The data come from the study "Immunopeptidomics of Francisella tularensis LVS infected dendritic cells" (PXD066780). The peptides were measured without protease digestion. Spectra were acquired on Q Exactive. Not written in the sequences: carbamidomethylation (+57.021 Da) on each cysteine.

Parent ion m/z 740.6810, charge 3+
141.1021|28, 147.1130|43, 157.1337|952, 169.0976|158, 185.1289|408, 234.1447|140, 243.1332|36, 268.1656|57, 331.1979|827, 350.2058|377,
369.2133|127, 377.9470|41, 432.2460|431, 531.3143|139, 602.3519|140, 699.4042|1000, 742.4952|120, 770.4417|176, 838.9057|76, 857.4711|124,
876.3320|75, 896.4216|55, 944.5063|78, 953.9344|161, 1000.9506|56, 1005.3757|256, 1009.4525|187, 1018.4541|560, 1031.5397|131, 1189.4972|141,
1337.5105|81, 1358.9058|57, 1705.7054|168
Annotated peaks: {"147.1130": "y1 +K", "234.1447": "y2 +S", "331.1979": "y3 +P", "432.2460": "y4 +T", "531.3143": "y5 +V", "602.3519": "y6 +A", "699.4042": "y7 +P", "350.2058": "y7²⁺", "770.4417": "y8 +A", "857.4711": "y9 +S", "944.5063": "y10 +S", "1031.5397": "y11 +S", "838.9057": "y17²⁺", "896.4216": "y18²⁺ +D", "953.9344": "y19²⁺ +D", "1018.4541": "y20²⁺ +E", "185.1289": "b2 +AI", "1189.4972": "b11", "1009.4525": "y20-H2O²⁺", "157.1337": "a2", "141.1021": "internal AP-CO", "169.0976": "internal AP", "243.1332": "internal IE", "268.1656": "internal PAV", "369.2133": "internal PAVT"}
Sequence: AIEDDSGRETDSSSAPAVTPSK (very strong)
Mods: none; Precursor mass error: +1.0 ppm; Backbone bonds with an ion: 15 of 21; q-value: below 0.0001; Protein's organism: Mus musculus